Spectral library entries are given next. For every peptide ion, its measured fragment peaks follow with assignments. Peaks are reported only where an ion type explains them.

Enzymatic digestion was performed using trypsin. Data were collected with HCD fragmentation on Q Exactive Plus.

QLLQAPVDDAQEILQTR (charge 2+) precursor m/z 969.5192
mz:1566.763 int:58 (y14-NH3) | mz:1455.742 int:307 (y13) | mz:1384.702 int:999 (y12) | mz:1366.695 int:33 (y12-H2O) | mz:1287.640 int:55 (y11) |
mz:1188.585 int:129 (y10) | mz:1073.563 int:88 (y9) | mz:960.500 int:67 (precursor-H2O++) | mz:958.530 int:111 (y8) | mz:887.482 int:41 (y7) |
mz:759.435 int:31 (y6) | mz:692.848 int:31 (y12++) | mz:630.390 int:47 (y5) | mz:554.328 int:70 (b5) | mz:537.305 int:138 (b5-NH3) |
mz:536.320 int:62 (b5-H2O) | mz:517.305 int:112 (y4) | mz:483.292 int:65 (b4) | mz:466.266 int:102 (b4-NH3) | mz:465.279 int:87 (b4-H2O) |
mz:426.270 int:42 (int. LLQA) | mz:404.223 int:73 (y3) | mz:355.233 int:248 (b3) | mz:338.206 int:75 (b3-NH3) | mz:337.222 int:68 (b3-H2O) |
mz:313.186 int:111 (int. LQA) | mz:276.165 int:37 (y2) | mz:268.165 int:35 (int. APV) | mz:242.149 int:477 (b2) | mz:227.174 int:32 (int. LL) |
mz:225.122 int:50 (b2-NH3) | mz:224.139 int:64 (b2-H2O) | mz:214.154 int:180 (a2) | mz:200.103 int:70 (int. QA) | mz:197.128 int:108 (int. PV) |
mz:175.119 int:145 (y1) | mz:169.133 int:60 (int. PV-CO) | mz:102.055 int:39 (imm E) | mz:101.071 int:148 (a1)
Probability: 99%